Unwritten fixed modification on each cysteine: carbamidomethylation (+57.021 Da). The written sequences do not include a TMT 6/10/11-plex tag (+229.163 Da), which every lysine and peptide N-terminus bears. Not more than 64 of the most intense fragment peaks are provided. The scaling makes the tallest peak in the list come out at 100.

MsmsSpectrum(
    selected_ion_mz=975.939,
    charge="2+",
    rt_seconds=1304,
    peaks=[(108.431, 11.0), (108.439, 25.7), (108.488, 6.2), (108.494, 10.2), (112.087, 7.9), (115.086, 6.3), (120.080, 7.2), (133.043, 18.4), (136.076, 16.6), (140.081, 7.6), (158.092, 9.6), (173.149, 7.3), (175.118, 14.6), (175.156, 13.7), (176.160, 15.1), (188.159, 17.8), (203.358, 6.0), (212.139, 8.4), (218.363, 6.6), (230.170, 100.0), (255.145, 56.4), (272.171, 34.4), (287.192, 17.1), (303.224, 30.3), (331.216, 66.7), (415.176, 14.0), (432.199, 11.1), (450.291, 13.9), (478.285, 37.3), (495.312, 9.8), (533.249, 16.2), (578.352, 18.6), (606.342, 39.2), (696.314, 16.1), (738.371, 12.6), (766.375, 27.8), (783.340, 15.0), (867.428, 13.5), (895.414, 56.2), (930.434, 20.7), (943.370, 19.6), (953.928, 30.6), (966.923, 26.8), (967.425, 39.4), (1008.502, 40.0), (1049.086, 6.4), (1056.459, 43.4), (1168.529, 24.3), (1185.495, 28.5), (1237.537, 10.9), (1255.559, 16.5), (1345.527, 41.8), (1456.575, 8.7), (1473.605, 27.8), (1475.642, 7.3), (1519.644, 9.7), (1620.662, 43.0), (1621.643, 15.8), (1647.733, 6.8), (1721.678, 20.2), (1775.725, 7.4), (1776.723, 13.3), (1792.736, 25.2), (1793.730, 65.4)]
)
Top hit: TFQCELCSYTCPR
Match confidence: secure, 99%
Modified residues: only the fixed ones | Molecular formula: C79[13C]4H128N21[15N]O26S3 | Calculated monoisotopic mass: 1949.8637 Da | Protein match: Transcriptional repressor CTCF (CTCF, Q08705) | Position in protein: 265-277 | Measured neutral mass: 1949.863 Da
Explained peaks:
mz,ion
230.170,cleaved tag
331.216,b1
255.145,y2-NH3
895.414,b5
1056.459,y8
1620.662,y12
1345.527,y10
1008.502,b6
967.425,prec-NH3++
606.342,b3
478.285,b2
272.171,y2
303.224,a1
1185.495,y9
766.375,b4
1473.605,y11
966.923,prec-H2O++
1168.529,b7
943.370,y7
578.352,a3
133.043,imm. C(cam)
136.076,imm. Y
1255.559,b8
533.249,y4
696.314,y5
783.340,y6
175.118,y1
415.176,y3-NH3
450.291,a2
432.199,y3
1237.537,b8-H2O
158.092,y1-NH3
1456.575,y11-NH3
112.087,imm. R-NH3
120.080,imm. F

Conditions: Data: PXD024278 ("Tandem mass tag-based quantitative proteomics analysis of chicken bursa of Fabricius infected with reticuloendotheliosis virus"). Organism: Gallus gallus. Conditions of this sample: strain: specific-pathogen-free chicken; material: bursa of Fabricius; fraction: 5. The proteins underwent trypsin digestion. Fragment spectra were generated by HCD and measured on Q Exactive Plus.